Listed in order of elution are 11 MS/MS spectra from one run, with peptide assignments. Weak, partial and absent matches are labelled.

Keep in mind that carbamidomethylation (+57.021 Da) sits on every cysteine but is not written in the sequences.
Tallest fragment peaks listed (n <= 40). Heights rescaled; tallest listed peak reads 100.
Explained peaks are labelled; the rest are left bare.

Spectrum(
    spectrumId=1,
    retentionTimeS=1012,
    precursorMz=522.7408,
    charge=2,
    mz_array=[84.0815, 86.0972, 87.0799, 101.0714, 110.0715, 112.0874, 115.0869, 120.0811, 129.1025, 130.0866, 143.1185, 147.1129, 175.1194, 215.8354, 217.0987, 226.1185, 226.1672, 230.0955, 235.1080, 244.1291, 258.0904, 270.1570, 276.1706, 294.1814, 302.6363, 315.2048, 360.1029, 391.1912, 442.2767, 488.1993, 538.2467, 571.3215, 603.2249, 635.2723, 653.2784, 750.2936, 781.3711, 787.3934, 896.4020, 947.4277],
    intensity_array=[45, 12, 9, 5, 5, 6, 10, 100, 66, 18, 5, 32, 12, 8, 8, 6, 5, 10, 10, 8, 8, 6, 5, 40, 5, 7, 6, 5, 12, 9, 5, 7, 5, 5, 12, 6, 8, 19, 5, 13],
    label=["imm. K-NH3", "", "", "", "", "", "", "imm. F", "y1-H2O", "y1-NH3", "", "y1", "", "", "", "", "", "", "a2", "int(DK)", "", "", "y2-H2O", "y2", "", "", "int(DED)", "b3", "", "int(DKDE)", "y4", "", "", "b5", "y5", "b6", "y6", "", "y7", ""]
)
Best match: FDKDEDFK as its M+1 isotope, 0.99
Mods: none | Monoisotopic mass: 1042.4607 Da | Backbone bonds with an ion: 7 of 7 | From protein: arginine--tRNA ligase (EmuJ_000348100, A0A068XVN0) | Position in protein: 281-288

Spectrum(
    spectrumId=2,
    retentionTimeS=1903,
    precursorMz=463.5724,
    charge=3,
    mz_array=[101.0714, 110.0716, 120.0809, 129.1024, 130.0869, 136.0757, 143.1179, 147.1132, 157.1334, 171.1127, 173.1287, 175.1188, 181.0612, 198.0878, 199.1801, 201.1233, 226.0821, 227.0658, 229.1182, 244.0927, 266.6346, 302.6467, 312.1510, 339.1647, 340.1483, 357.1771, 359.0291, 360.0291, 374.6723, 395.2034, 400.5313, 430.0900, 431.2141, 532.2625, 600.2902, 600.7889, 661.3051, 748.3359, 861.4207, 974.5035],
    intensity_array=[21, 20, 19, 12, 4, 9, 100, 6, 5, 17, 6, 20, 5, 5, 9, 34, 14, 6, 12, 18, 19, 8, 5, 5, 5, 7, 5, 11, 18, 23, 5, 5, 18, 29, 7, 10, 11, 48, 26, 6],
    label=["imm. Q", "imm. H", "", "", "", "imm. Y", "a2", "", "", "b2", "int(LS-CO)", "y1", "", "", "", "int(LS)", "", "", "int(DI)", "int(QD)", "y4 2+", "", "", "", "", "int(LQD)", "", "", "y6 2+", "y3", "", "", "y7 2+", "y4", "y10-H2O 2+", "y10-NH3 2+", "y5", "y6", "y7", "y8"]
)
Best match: GLQDILSEHGYR as its M+1 isotope, 0.99
Mods: none | Monoisotopic mass: 1386.6892 Da | Backbone bonds with an ion: 8 of 11 | From protein: Betaine aldehyde dehydrogenase (EmuJ_000904200, A0A068YA49) | Position in protein: 19-30

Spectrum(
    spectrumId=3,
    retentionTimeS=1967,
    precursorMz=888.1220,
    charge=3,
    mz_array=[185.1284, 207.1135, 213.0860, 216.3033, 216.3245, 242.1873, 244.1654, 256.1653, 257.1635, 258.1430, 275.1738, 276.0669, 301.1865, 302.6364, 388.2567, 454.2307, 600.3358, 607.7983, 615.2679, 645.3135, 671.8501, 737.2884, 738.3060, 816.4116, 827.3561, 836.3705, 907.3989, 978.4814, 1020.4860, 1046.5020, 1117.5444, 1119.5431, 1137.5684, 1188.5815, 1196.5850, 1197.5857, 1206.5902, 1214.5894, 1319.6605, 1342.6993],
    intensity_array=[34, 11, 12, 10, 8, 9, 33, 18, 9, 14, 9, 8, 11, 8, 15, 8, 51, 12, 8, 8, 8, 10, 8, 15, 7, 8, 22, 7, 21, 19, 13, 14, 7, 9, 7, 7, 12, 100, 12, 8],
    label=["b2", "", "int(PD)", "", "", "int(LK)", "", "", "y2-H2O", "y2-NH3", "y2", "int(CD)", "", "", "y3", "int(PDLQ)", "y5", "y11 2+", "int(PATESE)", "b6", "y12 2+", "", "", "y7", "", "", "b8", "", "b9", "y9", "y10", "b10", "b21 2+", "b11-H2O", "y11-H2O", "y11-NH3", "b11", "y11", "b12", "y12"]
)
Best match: LACDGKDFIVSLKPATESEPDLQK as its M+1 isotope, 0.99
Mods: only the fixed ones | Monoisotopic mass: 2660.3367 Da | Backbone bonds with an ion: 14 of 23 | From protein: FERM domain containing protein 3 (EmuJ_000890800, A0A068YG04) | Position in protein: 335-358

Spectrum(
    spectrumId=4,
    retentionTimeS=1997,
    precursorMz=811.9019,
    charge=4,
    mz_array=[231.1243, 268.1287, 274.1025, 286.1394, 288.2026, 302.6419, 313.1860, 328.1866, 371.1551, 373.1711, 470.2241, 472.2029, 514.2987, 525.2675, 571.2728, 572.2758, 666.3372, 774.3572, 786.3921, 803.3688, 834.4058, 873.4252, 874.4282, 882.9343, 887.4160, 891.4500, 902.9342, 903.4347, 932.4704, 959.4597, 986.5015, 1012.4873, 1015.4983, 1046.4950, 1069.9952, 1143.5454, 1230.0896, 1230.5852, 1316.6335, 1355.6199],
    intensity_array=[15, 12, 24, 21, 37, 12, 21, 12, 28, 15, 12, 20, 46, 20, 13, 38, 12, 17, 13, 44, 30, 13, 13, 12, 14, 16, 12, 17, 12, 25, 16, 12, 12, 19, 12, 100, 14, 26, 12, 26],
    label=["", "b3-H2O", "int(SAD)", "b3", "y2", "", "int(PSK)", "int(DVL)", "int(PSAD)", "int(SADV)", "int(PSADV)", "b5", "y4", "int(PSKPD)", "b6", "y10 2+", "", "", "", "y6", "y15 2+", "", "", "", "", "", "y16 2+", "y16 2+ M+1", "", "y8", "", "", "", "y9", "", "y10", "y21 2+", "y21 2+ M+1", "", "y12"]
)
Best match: TPSADVLVFDYTKHPSKPDPSGVCEPELR as its M+3 isotope, 0.90
Mods: only the fixed ones | Monoisotopic mass: 3240.5761 Da | Backbone bonds with an ion: 13 of 28 | From protein: Retinoblastoma binding protein 4 (EmuJ_000088600, A0A087VXX2) | Position in protein: 143-171

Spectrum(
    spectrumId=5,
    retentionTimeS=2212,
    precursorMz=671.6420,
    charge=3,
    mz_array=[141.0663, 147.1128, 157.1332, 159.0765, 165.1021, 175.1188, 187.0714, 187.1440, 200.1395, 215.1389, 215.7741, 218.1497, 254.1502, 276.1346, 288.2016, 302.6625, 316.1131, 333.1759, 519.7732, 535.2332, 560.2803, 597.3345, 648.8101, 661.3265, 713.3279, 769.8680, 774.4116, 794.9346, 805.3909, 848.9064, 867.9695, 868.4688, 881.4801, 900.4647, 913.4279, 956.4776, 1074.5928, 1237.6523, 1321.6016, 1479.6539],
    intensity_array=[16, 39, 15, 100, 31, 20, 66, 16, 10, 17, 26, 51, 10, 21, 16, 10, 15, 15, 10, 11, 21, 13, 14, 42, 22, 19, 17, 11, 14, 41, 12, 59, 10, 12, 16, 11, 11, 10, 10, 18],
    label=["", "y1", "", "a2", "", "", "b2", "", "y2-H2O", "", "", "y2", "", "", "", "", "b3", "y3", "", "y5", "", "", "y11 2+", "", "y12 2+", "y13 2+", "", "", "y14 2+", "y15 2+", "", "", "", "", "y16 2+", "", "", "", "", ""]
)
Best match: DAESAIEALREYESDDAK as its M+1 isotope, 0.99
Mods: none | Monoisotopic mass: 2010.9018 Da | Backbone bonds with an ion: 10 of 17 | From protein: Calcium-transporting ATPase (EmuJ_000244800, A0A087W259) | Position in protein: 109-126

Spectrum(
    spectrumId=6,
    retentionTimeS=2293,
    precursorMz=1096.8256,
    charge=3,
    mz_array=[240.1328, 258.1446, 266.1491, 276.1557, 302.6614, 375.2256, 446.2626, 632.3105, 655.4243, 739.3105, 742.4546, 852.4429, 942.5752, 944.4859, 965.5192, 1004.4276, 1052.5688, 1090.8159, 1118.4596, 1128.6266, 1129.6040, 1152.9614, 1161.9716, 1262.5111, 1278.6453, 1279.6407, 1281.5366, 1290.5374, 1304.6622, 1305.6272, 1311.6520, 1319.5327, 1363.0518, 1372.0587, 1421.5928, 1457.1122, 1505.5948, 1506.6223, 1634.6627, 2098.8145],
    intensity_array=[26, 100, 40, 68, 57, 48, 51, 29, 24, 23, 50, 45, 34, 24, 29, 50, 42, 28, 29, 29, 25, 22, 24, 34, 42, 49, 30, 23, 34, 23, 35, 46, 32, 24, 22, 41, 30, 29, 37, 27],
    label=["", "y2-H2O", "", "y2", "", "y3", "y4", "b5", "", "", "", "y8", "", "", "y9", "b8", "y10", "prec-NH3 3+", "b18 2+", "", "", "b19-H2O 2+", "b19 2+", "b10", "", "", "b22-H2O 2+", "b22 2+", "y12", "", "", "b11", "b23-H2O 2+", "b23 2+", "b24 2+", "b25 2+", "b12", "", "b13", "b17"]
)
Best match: VDFNRPCDEEGWEYSVDHSIGSYVAVEK as its M+1 isotope, 0.99
Mods: only the fixed ones | Monoisotopic mass: 3286.4513 Da | Backbone bonds with an ion: 16 of 27 | From protein: Myoferlin (EmuJ_000825200, A0A068YBK7) | Position in protein: 957-984

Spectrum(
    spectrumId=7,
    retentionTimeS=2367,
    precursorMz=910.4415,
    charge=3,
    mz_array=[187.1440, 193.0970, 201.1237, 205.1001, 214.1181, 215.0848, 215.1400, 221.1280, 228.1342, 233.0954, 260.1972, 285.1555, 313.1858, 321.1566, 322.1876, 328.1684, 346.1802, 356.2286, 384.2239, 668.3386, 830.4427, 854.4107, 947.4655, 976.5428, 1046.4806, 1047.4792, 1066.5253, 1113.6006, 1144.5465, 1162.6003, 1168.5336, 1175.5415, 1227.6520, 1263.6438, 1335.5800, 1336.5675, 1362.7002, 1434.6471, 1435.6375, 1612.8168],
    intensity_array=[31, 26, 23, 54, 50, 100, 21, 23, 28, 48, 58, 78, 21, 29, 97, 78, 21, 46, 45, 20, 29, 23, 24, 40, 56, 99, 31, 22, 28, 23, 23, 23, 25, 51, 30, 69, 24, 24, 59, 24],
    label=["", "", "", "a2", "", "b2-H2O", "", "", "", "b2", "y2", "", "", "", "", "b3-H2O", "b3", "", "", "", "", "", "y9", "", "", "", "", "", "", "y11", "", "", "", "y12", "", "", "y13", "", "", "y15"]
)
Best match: MTLAEDVN[Deamidated]LESYVTSKDELSGADIK, 0.80; MTLAEDVNLESYVTSKDELSGADIK as its M+1 isotope, 0.10
From protein: Proteasome 26s subunit subunit 4 atpase (EmuJ_001101900, A0A068YFB3) | Position in protein: 368-392

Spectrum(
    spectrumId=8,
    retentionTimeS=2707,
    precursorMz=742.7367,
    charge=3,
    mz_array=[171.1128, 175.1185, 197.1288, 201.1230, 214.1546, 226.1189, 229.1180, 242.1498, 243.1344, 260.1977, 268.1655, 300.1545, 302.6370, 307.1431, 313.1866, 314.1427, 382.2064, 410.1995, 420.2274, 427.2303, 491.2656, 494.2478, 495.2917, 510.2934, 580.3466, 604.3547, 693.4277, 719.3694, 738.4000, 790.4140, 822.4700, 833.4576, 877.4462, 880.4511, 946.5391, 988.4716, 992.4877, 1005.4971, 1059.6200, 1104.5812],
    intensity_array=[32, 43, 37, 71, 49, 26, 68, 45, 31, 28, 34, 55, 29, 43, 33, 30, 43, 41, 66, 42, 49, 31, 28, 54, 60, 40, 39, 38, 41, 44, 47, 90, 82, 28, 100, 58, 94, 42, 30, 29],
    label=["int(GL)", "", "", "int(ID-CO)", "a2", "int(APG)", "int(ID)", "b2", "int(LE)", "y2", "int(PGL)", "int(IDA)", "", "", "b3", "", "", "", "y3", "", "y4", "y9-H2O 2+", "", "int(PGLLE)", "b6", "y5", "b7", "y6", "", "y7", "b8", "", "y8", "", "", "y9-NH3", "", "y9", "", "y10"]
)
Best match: QIAPGLLEIDAVQSADLACLK as its M+1 isotope, 0.98
Mods: only the fixed ones | Monoisotopic mass: 2224.1773 Da | Backbone bonds with an ion: 14 of 20 | From protein: NADH-ubiquinone oxidoreductase 75 kDa subunit, mitochondrial (EmuJ_001075900, A0A068YLU2) | Position in protein: 680-700

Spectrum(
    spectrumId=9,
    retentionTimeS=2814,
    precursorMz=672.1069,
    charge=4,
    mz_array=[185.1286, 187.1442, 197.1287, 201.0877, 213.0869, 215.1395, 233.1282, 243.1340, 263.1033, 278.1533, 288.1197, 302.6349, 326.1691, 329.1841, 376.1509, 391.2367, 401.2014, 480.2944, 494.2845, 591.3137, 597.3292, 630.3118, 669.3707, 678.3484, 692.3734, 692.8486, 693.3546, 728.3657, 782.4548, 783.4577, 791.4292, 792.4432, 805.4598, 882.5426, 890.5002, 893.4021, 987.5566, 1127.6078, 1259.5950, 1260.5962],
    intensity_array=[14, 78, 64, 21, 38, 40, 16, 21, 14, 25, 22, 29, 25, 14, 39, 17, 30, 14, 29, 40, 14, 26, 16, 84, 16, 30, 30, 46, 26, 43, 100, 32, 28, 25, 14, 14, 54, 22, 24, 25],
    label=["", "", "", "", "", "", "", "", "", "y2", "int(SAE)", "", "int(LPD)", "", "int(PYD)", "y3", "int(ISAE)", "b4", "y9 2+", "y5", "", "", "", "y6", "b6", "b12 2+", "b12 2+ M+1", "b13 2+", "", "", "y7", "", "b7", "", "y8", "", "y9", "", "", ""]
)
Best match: KHTLPDLPYDFGALEPVISAEIMK as its M+1 isotope, 0.99
Mods: none | Monoisotopic mass: 2683.3931 Da | Backbone bonds with an ion: 12 of 23 | From protein: Superoxide dismutase (A0A068Y602) | Position in protein: 25-48

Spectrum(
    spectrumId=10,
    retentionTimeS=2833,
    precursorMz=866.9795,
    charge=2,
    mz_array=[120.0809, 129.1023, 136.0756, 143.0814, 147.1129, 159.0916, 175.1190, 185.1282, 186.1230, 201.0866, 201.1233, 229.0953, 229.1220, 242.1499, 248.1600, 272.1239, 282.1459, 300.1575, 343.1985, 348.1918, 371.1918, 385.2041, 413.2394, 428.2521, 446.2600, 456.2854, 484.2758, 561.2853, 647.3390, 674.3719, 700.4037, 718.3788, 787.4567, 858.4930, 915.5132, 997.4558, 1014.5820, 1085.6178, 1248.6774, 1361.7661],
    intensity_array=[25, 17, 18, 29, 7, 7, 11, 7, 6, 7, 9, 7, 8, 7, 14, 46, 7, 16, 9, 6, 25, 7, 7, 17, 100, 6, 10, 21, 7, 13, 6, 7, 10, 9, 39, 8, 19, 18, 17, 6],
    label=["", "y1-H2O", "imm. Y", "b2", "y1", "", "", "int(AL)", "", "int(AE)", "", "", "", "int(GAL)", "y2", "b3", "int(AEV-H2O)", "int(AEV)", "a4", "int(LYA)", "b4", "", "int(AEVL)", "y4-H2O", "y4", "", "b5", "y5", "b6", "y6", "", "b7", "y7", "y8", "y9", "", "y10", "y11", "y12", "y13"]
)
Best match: AAEVLYAVGALLDPTTK as its M+1 isotope, 0.99
Mods: none | Monoisotopic mass: 1730.9455 Da | Backbone bonds with an ion: 14 of 16 | From protein: Ankyrin: unc (EmuJ_001107000, A0A068YJ55) | Position in protein: 695-711

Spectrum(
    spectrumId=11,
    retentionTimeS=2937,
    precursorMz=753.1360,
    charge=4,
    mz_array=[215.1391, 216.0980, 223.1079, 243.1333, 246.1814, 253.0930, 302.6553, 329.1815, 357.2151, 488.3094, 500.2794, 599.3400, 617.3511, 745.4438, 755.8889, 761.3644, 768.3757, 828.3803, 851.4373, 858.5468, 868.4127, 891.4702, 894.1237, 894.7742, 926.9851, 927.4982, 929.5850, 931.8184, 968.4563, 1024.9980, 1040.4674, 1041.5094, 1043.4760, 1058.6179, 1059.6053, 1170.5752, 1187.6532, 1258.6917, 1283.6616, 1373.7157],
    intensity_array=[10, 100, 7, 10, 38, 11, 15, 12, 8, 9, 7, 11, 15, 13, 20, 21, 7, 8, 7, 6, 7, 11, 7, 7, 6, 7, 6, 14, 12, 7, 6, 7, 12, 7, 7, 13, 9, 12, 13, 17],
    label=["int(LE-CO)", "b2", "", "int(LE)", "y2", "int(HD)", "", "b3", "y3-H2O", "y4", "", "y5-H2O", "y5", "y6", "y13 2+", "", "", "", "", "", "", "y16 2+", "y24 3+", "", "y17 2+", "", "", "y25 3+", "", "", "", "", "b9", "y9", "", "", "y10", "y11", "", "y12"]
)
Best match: SQLEAERDNLASALHDAEEALKELEVK as its M+1 isotope, 0.99
Mods: none | Monoisotopic mass: 3007.5098 Da | Backbone bonds with an ion: 14 of 26 | From protein: Paramyosin (EmuJ_000763300, A0A068YCY6) | Position in protein: 443-469

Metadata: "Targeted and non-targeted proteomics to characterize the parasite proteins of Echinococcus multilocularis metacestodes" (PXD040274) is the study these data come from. The sample was sourced from Echinococcus multilocularis. Sample details: material: metacestode vesicle tissue; method: nanoLC C18, Q Exactive, data-dependent label-free. The proteins underwent trypsin digestion. The data were collected using HCD fragmentation.